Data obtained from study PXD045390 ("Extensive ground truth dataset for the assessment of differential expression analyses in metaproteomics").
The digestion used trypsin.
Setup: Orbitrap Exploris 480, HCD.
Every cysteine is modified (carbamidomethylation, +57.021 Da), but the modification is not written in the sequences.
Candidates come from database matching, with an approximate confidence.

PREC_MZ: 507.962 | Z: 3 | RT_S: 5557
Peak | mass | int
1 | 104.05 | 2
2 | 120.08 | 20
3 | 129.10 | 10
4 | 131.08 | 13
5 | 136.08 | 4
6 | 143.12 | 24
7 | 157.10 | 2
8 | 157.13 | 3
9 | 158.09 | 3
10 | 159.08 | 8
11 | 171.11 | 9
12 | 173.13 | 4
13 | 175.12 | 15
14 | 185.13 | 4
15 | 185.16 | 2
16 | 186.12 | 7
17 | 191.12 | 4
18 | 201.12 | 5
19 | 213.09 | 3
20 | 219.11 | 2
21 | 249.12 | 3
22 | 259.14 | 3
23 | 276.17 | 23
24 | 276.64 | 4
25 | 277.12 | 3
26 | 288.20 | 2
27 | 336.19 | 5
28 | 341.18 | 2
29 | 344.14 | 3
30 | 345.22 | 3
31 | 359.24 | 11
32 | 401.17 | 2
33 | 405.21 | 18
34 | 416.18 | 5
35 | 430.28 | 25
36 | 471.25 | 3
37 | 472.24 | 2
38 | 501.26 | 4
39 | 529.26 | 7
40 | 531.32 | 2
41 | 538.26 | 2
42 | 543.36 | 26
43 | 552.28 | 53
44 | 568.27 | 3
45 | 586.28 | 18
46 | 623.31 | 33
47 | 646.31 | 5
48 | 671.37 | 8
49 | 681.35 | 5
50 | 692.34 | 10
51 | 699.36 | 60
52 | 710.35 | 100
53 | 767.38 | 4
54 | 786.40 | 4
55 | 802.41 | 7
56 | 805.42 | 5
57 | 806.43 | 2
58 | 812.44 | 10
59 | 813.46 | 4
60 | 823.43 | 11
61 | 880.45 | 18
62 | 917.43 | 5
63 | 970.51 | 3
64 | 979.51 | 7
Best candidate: LATHDATLGVLAALR
Probability correct: 0.99
Chemical formula: C67H116N20O20
Calculated mass: 1520.8675 Da
Intensity explained: 36%
Backbone bonds with an ion: 10 of 14
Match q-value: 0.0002
Neutral mass: 1520.864 Da
Order not shown by the fragments: L1-A2, T3-D5, A6-T7
Assignments:
mz,ion
157.13,a2
158.09,y1-NH3
175.12,y1
185.13,b2
288.20,y2
359.24,y3
430.28,y4
538.26,b5
543.36,y5
692.34,b7-H2O
710.35,b7
805.42,b8-H2O
823.43,b8
880.45,b9
979.51,b10
Another precursor seems to contribute: GLGKDDILSAFETR (3+, m/z 507.93): b2 171.11, y2 276.17, y3 405.21, b5 471.25, y4 552.28, b6 586.28, y5 623.31